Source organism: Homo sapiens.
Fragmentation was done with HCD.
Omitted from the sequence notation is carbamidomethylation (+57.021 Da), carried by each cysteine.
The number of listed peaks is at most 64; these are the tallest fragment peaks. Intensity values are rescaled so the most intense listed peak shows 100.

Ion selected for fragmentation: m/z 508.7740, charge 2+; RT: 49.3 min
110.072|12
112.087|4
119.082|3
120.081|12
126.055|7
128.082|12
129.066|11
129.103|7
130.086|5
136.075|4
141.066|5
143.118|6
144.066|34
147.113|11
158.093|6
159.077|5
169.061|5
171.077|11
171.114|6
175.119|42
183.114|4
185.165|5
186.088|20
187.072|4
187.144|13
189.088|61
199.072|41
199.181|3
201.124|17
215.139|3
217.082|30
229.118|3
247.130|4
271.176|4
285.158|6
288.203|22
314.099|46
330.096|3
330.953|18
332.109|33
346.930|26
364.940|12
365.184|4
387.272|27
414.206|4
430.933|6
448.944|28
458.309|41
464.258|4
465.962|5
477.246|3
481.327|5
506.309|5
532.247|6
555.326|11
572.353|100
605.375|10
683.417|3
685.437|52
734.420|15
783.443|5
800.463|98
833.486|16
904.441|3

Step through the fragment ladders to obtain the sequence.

Charge 2+ and m/z 508.7740 put the neutral mass of the precursor at 1015.533 Da.

y-ion series, C-terminus onward, starting at 19.018 (water plus a proton):
y1 175.119: +156.101 = R
y2 288.203: +113.084 = L/I
y3 387.272: +99.069 = V
y4 458.309: +71.037 = A
y5 572.353: +114.044 = N
y6 685.437: +113.084 = L/I
y7 800.463: +115.026 = D
How far from the last y ion to MH+? 216.08 = a gap (could be D + T, or E + S, in either order)

From the N-terminus, the b series, with one proton (1.007) as its origin:
b2 217.082: +216.075 = a gap (could be D + T, or E + S, in either order)
b3 332.109: +115.027 = D

Putting the steps together: (216.075 Da)DLNAVLR. This is not a full sequence. Mass does not tell L from I, so L stands for either.

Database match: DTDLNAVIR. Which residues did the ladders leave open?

216.075: DT, 216.075 by calculation
The whole peptide comes to 1015.530 Da, against 1015.533 measured.

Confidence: very strong
Matched peaks: [(112.087, "imm. R-NH3"), (143.118, "internal AV-CO"), (158.093, "y1-NH3+"), (171.114, "internal AV"), (175.119, "y1+"), (186.088, "internal NA"), (189.088, "a2+"), (199.072, "b2-H2O+"), (201.124, "internal DL-CO"), (217.082, "b2+"), (229.118, "internal DL"), (271.176, "y2-NH3+"), (285.158, "internal NAV"), (288.203, "y2+"), (314.099, "b3-H2O+"), (332.109, "b3+"), (387.272, "y3+"), (458.309, "y4+"), (555.326, "y5-NH3+"), (572.353, "y5+"), (685.437, "y6+"), (783.443, "y7-NH3+"), (800.463, "y7+")]